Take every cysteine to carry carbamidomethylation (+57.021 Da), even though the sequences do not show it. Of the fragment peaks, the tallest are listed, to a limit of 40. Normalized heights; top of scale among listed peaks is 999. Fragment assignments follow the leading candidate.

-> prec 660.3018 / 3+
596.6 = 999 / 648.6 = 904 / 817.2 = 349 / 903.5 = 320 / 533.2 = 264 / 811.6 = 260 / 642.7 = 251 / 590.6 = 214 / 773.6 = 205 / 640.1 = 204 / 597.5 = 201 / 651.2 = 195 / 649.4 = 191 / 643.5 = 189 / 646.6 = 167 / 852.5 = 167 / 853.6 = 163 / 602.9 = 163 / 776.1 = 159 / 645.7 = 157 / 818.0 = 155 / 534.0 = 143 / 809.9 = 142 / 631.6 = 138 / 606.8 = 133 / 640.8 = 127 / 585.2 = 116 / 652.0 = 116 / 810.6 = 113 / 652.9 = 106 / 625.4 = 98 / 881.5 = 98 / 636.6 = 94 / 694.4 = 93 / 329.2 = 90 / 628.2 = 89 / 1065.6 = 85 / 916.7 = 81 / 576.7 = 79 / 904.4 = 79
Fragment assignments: 625.4 [y5], 810.6 [y7], 881.5 [y8], 1065.6 [y10], 533.2 [y10++], 694.4 [y13++], 773.6 [y15++], 817.2 [y16++], 852.5 [y17++], 585.2 [b13++], 809.9 [b17++], 329.2 [b4-H2O]
Call: SSTASGTGDQPSAGQYTTLK plus a sodium ion in place of a proton (+21.982 Da), site not determined [0.90]

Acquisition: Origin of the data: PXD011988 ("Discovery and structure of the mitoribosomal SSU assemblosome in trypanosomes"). The analysed material came from Trypanosoma brucei brucei TREU927. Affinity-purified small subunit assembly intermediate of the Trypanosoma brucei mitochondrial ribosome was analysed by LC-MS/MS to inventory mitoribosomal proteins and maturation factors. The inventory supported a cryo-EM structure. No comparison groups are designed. Sample details: strain: TREU927; material: affinity-purified mitoribosomal small subunit assembly intermediate. Peptides were produced with trypsin as the protease. Analysis was carried out on LTQ Orbitrap Elite. Expect fragment mass errors of up to 0.5 m/z.